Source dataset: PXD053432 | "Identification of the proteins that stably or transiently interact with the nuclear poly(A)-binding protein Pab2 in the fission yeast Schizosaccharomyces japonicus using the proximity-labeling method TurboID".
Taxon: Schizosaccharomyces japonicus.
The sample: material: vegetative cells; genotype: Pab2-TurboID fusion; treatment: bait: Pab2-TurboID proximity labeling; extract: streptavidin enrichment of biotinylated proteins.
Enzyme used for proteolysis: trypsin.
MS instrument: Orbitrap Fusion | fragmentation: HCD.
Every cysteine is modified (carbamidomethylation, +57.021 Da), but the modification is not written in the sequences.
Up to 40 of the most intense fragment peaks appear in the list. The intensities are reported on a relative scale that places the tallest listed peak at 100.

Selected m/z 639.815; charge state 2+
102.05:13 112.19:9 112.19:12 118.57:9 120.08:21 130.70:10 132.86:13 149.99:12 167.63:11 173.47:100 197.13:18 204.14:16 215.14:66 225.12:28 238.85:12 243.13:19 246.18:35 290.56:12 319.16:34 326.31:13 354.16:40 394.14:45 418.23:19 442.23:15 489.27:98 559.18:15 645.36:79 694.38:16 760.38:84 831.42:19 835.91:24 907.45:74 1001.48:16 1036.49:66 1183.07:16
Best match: EIEFDGVAVDGK
Match probability: 99%
PTMs: none
Molecular formula: C56H87N13O21
Monoisotopic mass: 1277.6139 Da
Order not shown by the fragments: E1-I2, G6-V7, G11-K12
Annotation:
ion	m/z
a(1)	102.05
imm. F	120.08
y(2)	204.14
a(2)	215.14
b(2)-18	225.12
b(2)	243.13
y(3)	319.16
b(3)-18	354.16
y(4)	418.23
y(5)	489.27
y(7)	645.36
y(8)	760.38
y(9)	907.45
y(10)	1036.49